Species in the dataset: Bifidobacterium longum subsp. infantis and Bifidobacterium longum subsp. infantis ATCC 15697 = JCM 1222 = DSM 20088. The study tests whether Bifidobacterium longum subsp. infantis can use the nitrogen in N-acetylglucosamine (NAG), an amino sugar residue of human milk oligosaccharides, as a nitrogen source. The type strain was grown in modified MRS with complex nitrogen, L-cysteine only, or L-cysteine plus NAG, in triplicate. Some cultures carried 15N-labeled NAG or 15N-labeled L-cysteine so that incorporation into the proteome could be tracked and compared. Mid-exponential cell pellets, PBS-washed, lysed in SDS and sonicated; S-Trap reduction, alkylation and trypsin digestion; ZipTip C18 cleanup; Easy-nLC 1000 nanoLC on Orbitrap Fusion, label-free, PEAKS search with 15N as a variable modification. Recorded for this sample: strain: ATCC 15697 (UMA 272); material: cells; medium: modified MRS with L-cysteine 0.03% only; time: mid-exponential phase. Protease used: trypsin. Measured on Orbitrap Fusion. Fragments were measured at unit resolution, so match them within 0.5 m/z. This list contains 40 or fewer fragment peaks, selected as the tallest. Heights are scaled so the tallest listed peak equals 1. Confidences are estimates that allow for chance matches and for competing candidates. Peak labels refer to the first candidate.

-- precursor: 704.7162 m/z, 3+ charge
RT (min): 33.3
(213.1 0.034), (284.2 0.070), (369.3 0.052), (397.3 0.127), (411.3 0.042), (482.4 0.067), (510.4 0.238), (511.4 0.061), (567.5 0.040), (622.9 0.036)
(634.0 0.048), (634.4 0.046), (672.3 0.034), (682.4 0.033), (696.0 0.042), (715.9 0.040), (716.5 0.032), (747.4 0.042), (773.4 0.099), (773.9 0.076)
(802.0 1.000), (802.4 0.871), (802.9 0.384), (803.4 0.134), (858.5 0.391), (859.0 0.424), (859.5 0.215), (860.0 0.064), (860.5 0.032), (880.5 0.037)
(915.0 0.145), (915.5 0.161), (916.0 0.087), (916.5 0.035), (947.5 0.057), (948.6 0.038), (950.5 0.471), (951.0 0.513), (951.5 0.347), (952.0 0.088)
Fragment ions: 622.9 (y(12)²⁺), 672.3 (y(13)²⁺), 715.9 (y(14)²⁺), 802.0 (y(16)²⁺), 858.5 (y(17)²⁺), 915.0 (y(18)²⁺), 950.5 (y(19)²⁺), 213.1 (b(2)), 284.2 (b(3)), 397.3 (b(4)), 510.4 (b(5)), 567.5 (b(6)), 682.4 (b(7)), 369.3 (a(4)), 482.4 (a(5)), 773.4 (y(15)²⁺ or y(8)-NH3), 511.4 (b(5) 13C)
Peptide matches:
#1 VLALLGDSVTTDHISPAGAFK: high
Mods: none
Molecular formula: C95H154N24O30
Calculated monoisotopic mass: 2111.1263 Da
Mass error: +0.2 ppm
Explained intensity: 44%
Bond coverage: 8 of 20
Organism: Bifidobacterium longum
Neutral mass: 2111.127 Da